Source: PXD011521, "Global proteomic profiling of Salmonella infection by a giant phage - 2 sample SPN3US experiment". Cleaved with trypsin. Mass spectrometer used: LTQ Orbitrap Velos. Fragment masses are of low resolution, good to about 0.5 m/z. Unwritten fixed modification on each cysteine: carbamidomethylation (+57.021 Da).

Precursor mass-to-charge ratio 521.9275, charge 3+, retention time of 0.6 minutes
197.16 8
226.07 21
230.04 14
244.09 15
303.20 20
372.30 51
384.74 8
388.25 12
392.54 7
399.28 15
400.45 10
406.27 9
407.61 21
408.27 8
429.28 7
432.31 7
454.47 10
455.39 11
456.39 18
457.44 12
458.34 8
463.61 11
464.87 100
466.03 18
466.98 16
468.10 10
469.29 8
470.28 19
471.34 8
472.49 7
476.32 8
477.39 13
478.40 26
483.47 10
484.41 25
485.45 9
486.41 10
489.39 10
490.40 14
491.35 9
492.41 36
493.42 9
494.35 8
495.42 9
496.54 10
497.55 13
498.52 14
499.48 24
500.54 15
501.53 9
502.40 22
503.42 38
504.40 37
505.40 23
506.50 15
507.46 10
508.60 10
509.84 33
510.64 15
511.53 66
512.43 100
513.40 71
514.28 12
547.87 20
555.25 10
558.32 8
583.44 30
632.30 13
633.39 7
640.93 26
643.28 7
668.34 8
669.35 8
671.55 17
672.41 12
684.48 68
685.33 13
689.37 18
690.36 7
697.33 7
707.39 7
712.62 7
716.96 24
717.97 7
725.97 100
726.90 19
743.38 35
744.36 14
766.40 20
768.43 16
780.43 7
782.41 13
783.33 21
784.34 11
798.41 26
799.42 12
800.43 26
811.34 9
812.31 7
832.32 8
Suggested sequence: (+26)-IGSDAYNQGLSEKR 0.70
Peak annotations: 684.48 y12²⁺, 583.44 y10²⁺, 640.93 y11²⁺, 303.20 y2, 547.87 y9²⁺, 470.28 b5, 689.37 y6, 399.28 b4, 632.30 y5, 197.16 b2, 429.28 b8-H2O²⁺, 690.36 y6 13C, 432.31 y3